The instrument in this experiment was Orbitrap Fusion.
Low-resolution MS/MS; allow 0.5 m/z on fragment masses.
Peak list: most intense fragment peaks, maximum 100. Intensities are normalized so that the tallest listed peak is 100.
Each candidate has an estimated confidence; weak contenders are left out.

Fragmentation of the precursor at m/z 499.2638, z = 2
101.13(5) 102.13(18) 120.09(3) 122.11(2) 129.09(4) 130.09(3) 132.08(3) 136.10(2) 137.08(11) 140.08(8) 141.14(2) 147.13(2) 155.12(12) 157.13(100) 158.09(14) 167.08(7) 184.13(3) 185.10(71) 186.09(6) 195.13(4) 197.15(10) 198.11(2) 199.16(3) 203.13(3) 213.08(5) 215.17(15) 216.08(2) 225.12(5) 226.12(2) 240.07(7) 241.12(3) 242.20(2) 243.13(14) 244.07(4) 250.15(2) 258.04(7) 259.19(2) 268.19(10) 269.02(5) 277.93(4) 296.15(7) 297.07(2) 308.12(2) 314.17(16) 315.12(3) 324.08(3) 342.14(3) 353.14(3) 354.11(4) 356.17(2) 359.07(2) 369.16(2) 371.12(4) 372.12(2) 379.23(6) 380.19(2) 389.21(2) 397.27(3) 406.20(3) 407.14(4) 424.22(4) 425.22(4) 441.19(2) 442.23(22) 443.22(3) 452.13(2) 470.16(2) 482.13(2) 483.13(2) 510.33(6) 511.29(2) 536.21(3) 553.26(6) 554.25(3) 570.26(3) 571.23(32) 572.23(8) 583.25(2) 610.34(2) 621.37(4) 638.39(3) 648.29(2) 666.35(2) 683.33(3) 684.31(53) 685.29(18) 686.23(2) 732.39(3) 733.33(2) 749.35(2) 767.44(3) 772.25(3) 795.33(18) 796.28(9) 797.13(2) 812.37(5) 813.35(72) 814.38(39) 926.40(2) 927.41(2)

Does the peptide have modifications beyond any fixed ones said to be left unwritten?
Yes - a heavy SILAC label on R8.

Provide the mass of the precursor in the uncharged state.
From (m/z − 1.00728) × 2 we get 996.513 Da.

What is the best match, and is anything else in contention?
ALELEQER[Label:13C(6)15N(4)] (confidence 99%)

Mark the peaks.
157.13 [a2] | 185.10 [y1 or b2] | 314.17 [y2 or b3] | 424.22 [y3-H2O] | 425.22 [y3-NH3] | 442.23 [y3] | 443.22 [y3 13C] | 553.26 [y4-H2O] | 571.23 [y4] | 572.23 [y4 13C] | 684.31 [y5] | 685.29 [y5 13C] | 795.33 [b7-H2O or y6-H2O] | 813.35 [y6] | 814.38 [y6 13C] | 926.40 [y7]

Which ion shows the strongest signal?
The ion a2 gives the peak at m/z 157.13; it corresponds to the first 2 residues (AL), charge 1+, minus CO.

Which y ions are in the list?
y3, y4, y5, y6 and y7.

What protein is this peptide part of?
Moesin (MSN, P26038), residues 372 to 379.